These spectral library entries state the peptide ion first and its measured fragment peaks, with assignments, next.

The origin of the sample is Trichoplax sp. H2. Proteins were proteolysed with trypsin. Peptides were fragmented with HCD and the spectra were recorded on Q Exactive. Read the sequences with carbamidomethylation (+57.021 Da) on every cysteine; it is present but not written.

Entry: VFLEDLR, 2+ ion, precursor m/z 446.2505
70.066|3,
72.077|2,
72.078|2,
72.081|100 imm. V,
72.085|2,
73.047|10,
74.047|2,
84.081|2,
86.097|36 imm. L/I,
96.757|10,
120.081|92 imm. F,
120.090|2,
129.102|7,
130.086|5,
147.113|14,
149.045|6,
150.044|2,
158.092|2 y1-NH3+,
175.119|8 y1+,
185.165|2,
187.071|7,
201.123|4 internal DL-CO,
215.138|2,
219.149|84 a2+,
219.182|2,
229.118|2 internal DL,
233.164|10 internal FL-CO,
247.143|24 b2+,
260.197|7,
261.161|1 internal FL,
288.202|54 y2+,
341.019|5,
342.017|12,
358.160|2 internal LED,
359.028|6,
360.028|12,
403.230|9 y3+,
532.273|15 y4+,
645.356|35 y5+,
792.429|5 y6+
Confidence: 99%

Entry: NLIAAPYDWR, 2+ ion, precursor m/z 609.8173
86.092|5,
86.097|100 imm. L/I,
96.754|9,
96.760|6,
102.055|5,
104.053|13,
110.071|5,
120.081|68,
129.102|20,
133.043|4,
136.076|37 imm. Y,
147.112|10,
157.134|4 internal IA-CO,
175.119|25 y1+,
180.102|4,
185.128|4 internal IA,
191.117|23,
199.181|9,
200.139|36 a2+,
201.123|28,
215.138|5,
219.112|10,
228.134|24 b2+,
229.118|5,
249.122|5,
341.218|13 b3+,
355.068|21,
360.122|5,
361.198|19 y2+,
518.291|4,
681.357|15,
732.420|4,
736.335|13 y5+,
738.872|14,
804.394|4,
804.893|10,
805.396|11,
807.379|4 y6+,
878.407|22 y7+,
991.488|4 y8+
Confidence: 99%